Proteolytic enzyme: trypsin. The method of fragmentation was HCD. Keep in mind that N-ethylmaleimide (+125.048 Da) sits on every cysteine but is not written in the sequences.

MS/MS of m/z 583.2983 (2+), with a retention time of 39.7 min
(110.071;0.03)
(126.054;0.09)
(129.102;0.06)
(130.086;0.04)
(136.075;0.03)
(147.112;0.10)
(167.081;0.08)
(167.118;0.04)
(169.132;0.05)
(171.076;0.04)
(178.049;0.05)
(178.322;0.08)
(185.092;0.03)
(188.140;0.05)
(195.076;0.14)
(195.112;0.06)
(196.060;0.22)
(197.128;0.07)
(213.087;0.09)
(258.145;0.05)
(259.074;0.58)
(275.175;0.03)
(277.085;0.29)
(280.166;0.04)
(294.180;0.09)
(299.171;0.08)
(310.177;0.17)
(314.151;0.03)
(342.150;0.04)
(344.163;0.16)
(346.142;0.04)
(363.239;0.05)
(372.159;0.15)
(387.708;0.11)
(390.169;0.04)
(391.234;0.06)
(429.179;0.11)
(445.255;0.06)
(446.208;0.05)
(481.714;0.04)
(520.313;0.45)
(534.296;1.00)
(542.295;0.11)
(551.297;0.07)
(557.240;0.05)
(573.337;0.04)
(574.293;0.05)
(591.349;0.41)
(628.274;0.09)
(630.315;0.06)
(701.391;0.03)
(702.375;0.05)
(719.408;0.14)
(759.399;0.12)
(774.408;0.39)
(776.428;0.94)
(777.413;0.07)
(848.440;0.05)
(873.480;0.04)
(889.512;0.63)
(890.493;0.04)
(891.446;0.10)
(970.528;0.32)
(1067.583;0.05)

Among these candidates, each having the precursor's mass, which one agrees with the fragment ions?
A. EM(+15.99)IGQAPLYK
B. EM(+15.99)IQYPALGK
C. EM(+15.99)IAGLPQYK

A, that is, EM(+15.99)IGQAPLYK. How many b and y ions match? 10 for A, 6 for B and 7 for C.

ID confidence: high
Peak annotations:
776.428  y7
889.512  y8
259.074  b2-H2O
520.313  y4
591.349  y5
277.085  b2
310.177  y2
372.159  b3-H2O
719.408  y6
759.399  y7-NH3
429.179  b4-H2O
147.112  y1
628.274  b6-H2O
213.087  b2-CH4SO
299.171  int. IGQ
551.297  prec-CH4SO++
445.255  y8++
129.102  y1-H2O
702.375  y6-NH3
557.240  b5-H2O
446.208  int. M(+15.99)IGQ
574.293  prec-H2O++
390.169  b3
130.086  y1-NH3
136.075  Y immonium